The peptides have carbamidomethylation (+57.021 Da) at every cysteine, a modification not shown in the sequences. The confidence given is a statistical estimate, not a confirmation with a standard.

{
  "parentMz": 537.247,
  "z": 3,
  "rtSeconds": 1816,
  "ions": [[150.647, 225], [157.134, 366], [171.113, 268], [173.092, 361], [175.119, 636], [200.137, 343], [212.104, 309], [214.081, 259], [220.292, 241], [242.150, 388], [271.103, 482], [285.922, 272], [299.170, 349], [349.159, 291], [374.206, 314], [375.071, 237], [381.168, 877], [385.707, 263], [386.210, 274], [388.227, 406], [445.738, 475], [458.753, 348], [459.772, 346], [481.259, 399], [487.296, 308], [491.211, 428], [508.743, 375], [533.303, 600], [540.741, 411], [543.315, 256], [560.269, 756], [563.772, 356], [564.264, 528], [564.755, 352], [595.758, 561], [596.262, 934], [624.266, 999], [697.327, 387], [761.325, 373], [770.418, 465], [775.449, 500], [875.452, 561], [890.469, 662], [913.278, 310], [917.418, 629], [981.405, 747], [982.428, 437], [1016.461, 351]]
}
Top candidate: SGSGIQVGYHGADM(ox)SK 0.90
PTMs: oxidation on M14
Calculated mass: 1608.7202 Da
Backbone bonds with an ion: 4 of 15
Species: Cupriavidus metallidurans
Neutral mass: 1608.719 Da
Residues whose order the peaks leave open: S1-Q6, G8-Y9, G11-K16
Assignments: b3-H2O = 214.081 | b4-H2O = 271.103 | int(GIQ) = 299.170 | y7^2 = 381.168 | y9^2 = 491.211 | y10-CH4SO^2 = 508.743 | y10^2 = 540.741 | y6-CH4SO = 560.269 | y11-H2O^2 = 595.758 | y11-NH3^2 = 596.262 | y6 = 624.266 | y7-CH4SO = 697.327 | y7 = 761.325 | y9 = 981.405

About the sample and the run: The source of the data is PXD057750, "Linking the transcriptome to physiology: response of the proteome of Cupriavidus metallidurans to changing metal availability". The sample originates from Cupriavidus metallidurans CH34. The sample: medium: Tris-buffered mineral salt medium with sodium gluconate. The protease used was trypsin. For these measurements the instrument was Orbitrap Exploris 480 and fragmentation was done by HCD.